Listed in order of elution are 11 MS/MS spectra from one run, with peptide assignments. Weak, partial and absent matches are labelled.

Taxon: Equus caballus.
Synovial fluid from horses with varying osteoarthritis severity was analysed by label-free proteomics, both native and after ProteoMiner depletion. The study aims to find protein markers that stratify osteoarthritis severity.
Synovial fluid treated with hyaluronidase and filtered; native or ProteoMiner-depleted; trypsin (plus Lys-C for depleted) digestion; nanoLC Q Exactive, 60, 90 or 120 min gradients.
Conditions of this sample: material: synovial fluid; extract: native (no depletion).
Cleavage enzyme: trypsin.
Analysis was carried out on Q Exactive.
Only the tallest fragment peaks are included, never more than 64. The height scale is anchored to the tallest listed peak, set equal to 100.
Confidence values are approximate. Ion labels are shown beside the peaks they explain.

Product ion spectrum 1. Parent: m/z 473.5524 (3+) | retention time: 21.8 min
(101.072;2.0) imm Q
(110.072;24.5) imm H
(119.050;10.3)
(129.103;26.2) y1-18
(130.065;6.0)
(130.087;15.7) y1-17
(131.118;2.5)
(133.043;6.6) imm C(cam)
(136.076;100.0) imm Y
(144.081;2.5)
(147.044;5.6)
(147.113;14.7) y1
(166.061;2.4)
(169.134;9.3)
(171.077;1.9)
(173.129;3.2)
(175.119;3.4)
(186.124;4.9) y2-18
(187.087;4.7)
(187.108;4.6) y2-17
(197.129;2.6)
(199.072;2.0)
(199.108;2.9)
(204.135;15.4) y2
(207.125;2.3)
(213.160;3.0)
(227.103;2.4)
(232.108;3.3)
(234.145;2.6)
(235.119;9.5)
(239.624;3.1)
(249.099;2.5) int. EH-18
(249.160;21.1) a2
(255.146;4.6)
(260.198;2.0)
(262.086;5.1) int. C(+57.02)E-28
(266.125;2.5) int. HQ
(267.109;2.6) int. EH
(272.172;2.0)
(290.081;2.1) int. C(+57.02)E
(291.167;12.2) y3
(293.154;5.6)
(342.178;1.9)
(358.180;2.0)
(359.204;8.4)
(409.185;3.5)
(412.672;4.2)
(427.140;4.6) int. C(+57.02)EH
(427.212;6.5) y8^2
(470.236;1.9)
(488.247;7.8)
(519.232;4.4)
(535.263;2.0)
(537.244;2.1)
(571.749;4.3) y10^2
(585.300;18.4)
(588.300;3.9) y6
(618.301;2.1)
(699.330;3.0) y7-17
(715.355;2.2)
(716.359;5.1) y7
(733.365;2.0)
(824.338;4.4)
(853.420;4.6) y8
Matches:
1. YIC(+57.02)EHQDS(-18.01)ISGK, weak, 50%
2. YIC(+57.02)EHQD(-18.01)SISGK, very weak, 35%
3. another sequence or form, very weak, 15%

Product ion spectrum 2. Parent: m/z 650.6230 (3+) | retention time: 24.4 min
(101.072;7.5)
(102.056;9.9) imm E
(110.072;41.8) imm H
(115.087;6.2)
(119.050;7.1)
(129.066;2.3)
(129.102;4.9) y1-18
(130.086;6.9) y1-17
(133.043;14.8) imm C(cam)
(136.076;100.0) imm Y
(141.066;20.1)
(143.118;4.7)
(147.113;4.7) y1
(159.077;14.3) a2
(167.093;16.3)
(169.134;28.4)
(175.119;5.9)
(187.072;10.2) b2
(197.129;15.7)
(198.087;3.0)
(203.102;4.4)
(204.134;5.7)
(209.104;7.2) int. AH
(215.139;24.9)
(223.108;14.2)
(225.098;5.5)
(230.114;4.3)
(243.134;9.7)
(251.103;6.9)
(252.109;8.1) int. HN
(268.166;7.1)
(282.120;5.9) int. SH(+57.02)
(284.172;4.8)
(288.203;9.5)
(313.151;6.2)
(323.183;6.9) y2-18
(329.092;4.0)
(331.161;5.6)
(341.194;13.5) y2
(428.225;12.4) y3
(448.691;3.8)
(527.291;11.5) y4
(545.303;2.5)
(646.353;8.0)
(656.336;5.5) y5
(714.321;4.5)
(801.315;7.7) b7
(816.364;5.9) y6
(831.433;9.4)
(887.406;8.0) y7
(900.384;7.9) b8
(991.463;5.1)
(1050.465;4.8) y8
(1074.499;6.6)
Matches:
1. ADYEAHNVYAC(+57.02)EVSH(+57.02)K, moderate, 75%
2. another sequence or form, very weak, 25%

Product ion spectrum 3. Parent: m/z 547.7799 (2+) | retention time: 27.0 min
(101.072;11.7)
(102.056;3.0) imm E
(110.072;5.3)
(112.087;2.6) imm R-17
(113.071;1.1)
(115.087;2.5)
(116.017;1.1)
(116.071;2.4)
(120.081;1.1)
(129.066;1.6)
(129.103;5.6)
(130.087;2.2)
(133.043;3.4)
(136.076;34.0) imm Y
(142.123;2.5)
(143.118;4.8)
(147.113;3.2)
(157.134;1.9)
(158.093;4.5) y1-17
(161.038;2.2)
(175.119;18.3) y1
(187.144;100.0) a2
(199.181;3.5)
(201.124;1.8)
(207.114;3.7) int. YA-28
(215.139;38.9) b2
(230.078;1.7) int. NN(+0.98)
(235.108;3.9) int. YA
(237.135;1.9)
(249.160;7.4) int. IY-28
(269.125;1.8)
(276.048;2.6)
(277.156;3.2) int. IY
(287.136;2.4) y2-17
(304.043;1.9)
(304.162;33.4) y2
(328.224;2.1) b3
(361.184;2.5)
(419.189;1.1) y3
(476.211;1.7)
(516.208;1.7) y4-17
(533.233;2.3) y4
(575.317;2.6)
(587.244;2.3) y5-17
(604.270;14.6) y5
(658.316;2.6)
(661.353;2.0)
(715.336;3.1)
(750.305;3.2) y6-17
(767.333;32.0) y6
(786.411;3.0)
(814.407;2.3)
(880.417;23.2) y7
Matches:
1. TLIYANN(+0.98)ER, very strong, 99%

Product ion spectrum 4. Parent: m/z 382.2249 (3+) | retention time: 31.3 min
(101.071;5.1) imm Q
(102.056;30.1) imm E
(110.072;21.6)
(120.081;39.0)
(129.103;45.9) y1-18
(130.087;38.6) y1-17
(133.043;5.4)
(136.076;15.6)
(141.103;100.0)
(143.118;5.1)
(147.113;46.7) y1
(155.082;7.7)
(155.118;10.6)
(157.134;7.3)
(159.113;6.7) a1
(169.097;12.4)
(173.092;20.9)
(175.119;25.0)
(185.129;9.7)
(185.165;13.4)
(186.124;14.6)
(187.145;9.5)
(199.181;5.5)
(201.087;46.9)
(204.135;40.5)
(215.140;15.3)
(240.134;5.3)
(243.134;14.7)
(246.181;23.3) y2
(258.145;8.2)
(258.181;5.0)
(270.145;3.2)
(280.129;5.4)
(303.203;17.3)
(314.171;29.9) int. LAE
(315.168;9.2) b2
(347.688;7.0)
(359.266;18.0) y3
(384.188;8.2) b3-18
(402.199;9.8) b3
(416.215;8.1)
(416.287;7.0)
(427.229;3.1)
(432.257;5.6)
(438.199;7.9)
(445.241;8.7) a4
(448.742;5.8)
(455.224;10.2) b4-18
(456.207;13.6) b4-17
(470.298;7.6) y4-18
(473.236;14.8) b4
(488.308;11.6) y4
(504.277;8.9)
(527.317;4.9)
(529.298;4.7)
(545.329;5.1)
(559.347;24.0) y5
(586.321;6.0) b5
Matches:
1. K(+58.01)QSALAELVK, moderate, 65%
2. (+58.01)-KQSALAELVK, very weak, 5%
3. another sequence or form, very weak, 30%

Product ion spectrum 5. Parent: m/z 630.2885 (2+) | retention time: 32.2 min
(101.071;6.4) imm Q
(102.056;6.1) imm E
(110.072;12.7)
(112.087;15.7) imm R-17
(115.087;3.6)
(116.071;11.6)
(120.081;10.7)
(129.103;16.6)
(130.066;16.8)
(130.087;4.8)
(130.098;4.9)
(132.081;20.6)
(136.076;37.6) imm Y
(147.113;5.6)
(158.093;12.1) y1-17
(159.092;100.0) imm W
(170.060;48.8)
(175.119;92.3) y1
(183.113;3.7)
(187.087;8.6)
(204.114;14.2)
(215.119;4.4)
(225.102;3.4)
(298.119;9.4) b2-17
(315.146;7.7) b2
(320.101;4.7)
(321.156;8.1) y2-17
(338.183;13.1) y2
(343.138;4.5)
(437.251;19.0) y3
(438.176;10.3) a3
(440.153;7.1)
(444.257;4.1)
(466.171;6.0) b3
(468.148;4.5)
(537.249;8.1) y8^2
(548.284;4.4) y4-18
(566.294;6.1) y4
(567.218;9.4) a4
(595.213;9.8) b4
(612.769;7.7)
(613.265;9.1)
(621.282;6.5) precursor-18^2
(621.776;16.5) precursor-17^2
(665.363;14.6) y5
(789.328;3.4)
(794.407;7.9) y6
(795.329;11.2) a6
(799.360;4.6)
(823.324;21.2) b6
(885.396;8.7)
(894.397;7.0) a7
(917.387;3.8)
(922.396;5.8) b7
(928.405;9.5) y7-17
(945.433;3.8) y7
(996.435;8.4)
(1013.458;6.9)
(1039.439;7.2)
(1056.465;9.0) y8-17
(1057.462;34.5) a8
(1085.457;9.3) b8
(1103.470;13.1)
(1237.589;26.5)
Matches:
1. WQEEVEVYR plus a sodium ion in place of a proton (+21.982 Da), site not determined, strong, 90%

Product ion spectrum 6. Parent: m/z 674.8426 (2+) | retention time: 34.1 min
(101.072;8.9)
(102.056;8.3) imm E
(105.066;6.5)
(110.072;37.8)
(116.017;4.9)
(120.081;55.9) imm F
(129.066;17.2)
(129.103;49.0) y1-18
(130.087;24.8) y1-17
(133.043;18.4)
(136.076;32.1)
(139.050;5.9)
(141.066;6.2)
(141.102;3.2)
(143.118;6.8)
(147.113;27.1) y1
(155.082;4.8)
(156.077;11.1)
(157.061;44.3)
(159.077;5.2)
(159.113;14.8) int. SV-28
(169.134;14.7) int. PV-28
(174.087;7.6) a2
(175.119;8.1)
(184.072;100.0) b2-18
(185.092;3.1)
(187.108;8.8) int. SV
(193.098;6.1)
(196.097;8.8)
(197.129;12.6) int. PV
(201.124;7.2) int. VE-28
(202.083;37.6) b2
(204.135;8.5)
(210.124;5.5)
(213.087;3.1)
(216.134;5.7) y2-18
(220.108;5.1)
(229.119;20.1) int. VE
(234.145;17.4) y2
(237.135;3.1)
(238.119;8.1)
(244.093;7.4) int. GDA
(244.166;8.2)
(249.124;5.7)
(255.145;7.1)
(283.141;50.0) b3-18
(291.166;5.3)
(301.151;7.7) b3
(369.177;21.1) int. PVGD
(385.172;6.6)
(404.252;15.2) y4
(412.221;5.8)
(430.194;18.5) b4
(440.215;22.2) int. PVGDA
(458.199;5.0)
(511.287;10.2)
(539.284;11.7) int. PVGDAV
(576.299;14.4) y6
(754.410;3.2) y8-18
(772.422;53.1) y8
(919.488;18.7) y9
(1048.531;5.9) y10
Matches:
1. (+57.02)-GSVEFPVGDAVSK, moderate, 70%
2. another sequence or form, very weak, 30%

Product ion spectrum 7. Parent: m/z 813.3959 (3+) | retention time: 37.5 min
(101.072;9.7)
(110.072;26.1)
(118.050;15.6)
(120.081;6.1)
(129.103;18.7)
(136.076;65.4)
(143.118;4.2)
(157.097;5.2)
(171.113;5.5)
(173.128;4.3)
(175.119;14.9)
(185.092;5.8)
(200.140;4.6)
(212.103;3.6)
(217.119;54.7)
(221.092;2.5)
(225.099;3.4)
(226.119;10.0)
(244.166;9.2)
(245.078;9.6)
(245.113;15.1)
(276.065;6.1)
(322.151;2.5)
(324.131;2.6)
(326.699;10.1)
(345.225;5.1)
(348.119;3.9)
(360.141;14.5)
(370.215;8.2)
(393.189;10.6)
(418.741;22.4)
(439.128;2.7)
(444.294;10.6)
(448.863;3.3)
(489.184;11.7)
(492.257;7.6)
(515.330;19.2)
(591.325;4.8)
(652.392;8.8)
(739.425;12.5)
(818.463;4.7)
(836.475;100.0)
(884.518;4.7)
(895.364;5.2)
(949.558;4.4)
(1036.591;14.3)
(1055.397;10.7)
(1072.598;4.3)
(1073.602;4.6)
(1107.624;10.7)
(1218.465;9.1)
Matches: none found

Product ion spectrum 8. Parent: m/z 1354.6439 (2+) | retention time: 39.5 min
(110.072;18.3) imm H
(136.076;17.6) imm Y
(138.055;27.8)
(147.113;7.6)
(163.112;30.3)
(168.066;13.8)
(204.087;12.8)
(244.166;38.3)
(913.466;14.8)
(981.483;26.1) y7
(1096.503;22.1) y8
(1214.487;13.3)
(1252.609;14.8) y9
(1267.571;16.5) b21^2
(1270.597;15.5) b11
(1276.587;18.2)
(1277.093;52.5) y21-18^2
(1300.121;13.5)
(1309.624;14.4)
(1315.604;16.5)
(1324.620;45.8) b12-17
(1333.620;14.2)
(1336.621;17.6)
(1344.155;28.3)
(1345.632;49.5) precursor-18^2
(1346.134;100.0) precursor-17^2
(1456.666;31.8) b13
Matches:
1. HSTVLENLPQEADRDEYQLLC(+57.02)R with a sodium ion in place of a proton (+21.982 Da) (unlocalised), weak, 40%
2. another sequence or form, weak, 60%

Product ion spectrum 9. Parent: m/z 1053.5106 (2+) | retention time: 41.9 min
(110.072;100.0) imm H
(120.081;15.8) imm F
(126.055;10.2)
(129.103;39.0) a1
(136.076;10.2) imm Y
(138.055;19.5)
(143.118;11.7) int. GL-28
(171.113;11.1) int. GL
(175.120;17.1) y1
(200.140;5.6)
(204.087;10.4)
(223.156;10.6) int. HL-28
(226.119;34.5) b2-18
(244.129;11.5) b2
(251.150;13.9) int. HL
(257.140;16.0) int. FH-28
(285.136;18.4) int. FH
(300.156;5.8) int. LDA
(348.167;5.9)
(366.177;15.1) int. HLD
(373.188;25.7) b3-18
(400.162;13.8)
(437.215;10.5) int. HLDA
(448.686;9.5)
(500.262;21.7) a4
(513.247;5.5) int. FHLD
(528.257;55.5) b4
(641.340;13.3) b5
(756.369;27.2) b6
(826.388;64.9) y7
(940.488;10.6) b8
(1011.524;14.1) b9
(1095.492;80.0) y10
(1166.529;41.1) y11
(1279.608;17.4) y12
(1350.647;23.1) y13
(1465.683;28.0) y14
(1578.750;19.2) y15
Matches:
1. (+57.02)-VSFHLDALAPGDGGLYTC(+57.02)R, moderate, 70%
2. another sequence or form, very weak, 30%

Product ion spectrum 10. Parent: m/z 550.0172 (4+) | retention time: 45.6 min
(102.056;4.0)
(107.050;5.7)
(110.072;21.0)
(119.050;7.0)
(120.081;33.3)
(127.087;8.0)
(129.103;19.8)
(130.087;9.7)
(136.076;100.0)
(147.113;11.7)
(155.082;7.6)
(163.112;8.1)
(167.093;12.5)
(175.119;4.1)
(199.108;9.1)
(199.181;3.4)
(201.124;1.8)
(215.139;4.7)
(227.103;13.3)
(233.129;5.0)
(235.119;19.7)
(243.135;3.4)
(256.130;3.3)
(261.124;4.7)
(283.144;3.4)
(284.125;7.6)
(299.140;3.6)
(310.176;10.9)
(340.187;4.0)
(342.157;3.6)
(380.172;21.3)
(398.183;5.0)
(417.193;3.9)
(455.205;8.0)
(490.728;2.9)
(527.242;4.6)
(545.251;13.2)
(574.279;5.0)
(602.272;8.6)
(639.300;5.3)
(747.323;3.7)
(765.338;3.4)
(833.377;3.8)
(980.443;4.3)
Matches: unidentified

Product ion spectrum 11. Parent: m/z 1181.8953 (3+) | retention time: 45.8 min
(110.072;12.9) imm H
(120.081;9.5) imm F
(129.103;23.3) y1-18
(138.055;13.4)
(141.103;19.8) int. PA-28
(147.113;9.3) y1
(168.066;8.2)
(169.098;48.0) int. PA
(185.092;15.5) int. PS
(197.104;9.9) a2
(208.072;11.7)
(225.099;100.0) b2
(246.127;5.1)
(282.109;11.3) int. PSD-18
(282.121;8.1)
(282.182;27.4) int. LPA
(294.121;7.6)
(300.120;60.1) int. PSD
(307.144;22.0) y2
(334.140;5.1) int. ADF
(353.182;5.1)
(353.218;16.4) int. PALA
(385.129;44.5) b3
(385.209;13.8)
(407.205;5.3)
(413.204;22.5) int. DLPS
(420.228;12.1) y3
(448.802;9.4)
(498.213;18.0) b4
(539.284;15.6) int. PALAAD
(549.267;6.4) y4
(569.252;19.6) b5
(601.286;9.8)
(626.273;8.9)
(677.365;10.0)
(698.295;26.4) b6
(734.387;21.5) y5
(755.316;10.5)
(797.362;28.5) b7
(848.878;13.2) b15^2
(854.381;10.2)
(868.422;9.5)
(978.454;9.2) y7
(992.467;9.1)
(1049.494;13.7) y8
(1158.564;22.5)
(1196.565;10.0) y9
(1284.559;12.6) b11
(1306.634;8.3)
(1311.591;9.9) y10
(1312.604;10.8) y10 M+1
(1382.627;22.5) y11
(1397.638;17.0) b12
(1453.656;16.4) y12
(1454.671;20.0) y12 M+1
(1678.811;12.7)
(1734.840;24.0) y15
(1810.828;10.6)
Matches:
1. SHC(+57.02)IAEVKEDDLPSDLPALAADFAEDK(+57.02)EIC(+57.02)K, very weak, 30%
2. SHC(+57.02)IAEVKEDDLPSDLPALAADFAE(+57.02)DKEIC(+57.02)K, very weak, 25%
3. SHC(+57.02)IAEVKEDDLPSDLPALAADFAED(+57.02)KEIC(+57.02)K, very weak, 15%
4. another sequence or form, very weak, 30%